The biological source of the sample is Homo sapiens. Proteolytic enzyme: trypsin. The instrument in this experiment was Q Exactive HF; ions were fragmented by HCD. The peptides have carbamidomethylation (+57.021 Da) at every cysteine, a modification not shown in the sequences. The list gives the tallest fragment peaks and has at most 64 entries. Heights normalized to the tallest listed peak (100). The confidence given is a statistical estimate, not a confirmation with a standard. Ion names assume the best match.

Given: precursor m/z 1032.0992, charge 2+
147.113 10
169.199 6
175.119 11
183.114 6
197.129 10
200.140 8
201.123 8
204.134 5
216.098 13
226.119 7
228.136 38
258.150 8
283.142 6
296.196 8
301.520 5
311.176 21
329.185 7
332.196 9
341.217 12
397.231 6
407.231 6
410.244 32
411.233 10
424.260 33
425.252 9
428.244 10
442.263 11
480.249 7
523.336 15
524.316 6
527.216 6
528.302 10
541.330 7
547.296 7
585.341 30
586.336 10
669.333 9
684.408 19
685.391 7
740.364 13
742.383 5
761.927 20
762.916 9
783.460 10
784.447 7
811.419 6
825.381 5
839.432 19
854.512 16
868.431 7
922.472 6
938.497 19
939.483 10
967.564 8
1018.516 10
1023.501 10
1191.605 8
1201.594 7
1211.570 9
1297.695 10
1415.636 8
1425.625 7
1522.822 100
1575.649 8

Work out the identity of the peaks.
147.113  y1
183.114  TV-H2O internal
197.129  VP internal
200.140  a2
201.123  TV internal
204.134  y2
226.119  PQ internal
228.136  b2
258.150  y3-NH3
283.142  PQG internal
329.185  NLT internal
332.196  y4
341.217  b3
424.260  b4-H2O
442.263  b4
524.316  b5-NH3
541.330  b5
585.341  y7
684.408  y8
761.927  y16 2+
783.460  y9
854.512  y10
1522.822  y16

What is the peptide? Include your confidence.
INLTVPQGCLLAVVGPVGAGK
Confidence: very strong